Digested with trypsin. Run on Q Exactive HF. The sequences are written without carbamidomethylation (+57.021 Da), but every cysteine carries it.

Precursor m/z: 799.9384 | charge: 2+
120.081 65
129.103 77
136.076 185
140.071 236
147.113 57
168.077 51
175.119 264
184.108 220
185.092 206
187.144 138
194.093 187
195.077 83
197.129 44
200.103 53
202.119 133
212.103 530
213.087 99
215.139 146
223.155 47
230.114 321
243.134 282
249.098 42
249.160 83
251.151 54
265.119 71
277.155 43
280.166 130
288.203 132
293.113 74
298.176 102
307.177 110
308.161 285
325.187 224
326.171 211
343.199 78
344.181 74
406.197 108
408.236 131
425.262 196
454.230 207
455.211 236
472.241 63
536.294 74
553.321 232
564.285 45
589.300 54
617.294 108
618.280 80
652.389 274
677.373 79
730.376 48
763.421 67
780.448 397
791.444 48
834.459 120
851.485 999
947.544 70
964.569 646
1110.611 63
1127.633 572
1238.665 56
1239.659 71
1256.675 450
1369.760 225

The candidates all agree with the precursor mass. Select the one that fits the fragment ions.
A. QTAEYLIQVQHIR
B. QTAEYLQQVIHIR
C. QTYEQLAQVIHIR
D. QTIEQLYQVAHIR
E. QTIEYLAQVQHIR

Pick E, QTIEYLAQVQHIR.

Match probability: 99%
Ion assignments: [(175.119, "y1+"), (288.203, "y2+"), (425.262, "y3+"), (553.321, "y4+"), (652.389, "y5+"), (780.448, "y6+"), (851.485, "y7+"), (964.569, "y8+"), (1127.633, "y9+"), (1256.675, "y10+"), (1369.760, "y11+"), (230.114, "b2+"), (343.199, "b3+"), (472.241, "b4+"), (408.236, "y3-NH3+"), (536.294, "y4-NH3+"), (763.421, "y6-NH3+"), (834.459, "y7-NH3+"), (947.544, "y8-NH3+"), (1110.611, "y9-NH3+"), (1238.665, "y10-H2O+"), (1239.659, "y10-NH3+"), (212.103, "b2-H2O+"), (213.087, "b2-NH3+"), (325.187, "b3-H2O+"), (326.171, "b3-NH3+"), (454.230, "b4-H2O+"), (455.211, "b4-NH3+"), (617.294, "b5-H2O+"), (618.280, "b5-NH3+"), (730.376, "b6-H2O+"), (202.119, "a2+"), (187.144, "internal-TI-CO"), (197.129, "internal-TI-H2O"), (200.103, "internal-AQ"), (215.139, "internal-TI"), (223.155, "internal-HI-CO"), (243.134, "internal-IE"), (249.160, "internal-YL-CO"), (251.151, "internal-HI"), (265.119, "internal-EY-CO"), (277.155, "internal-YL"), (293.113, "internal-EY"), (344.181, "internal-TIE"), (406.197, "internal-IEY"), (136.076, "immonium Y")]